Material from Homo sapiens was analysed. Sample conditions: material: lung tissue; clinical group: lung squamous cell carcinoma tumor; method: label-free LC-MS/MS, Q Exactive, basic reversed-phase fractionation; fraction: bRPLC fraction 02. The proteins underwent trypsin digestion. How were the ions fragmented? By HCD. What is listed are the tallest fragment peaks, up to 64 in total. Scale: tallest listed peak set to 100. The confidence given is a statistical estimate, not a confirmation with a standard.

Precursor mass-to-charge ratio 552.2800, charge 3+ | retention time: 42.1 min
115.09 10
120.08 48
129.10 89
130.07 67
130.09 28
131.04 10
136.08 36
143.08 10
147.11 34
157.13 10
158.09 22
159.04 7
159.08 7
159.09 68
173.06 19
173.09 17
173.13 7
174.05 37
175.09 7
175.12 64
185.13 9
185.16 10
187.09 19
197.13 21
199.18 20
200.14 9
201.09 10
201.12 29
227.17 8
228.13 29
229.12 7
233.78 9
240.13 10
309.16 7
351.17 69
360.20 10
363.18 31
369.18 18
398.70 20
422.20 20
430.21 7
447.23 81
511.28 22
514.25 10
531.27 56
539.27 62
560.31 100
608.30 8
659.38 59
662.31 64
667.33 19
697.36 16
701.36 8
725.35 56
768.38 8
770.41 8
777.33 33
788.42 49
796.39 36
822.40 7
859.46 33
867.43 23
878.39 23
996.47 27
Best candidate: [Carbamyl]-RGPGGAWAAEVISNAR
How sure: 0.90
Lower-ranked matches: nothing close
Mods: carbamylation on the N-terminus; Formula: C70H111N25O22; Calculated mass: 1653.8336 Da; Intensity explained: 49%; Backbone bonds with an ion: 9 of 15; Species: Homo sapiens; Observed mass: 1653.818 Da; Order not fixed by the main ion series: R1-A6, N14-A15
Marked peaks:
560.31: y(5)
447.23: y(4)
159.09: Imm-W
175.12: y(1)
539.27: b(6)
659.38: y(6)
725.35: b(7)
788.42: y(7)
796.39: b(8)
859.46: y(8)
363.18: b(7)++
201.12: IS internal
996.47: b(10)
867.43: b(9)
158.09: y(1)-NH3
398.70: b(8)++
173.09: AE-CO internal
697.36: a(7)
143.08: AA internal
201.09: AE internal
115.09: AA-CO internal
360.20: y(3)
768.38: a(8)
770.41: y(7)-H2O
430.21: y(4)-NH3
173.13: IS-CO internal
229.12: EV internal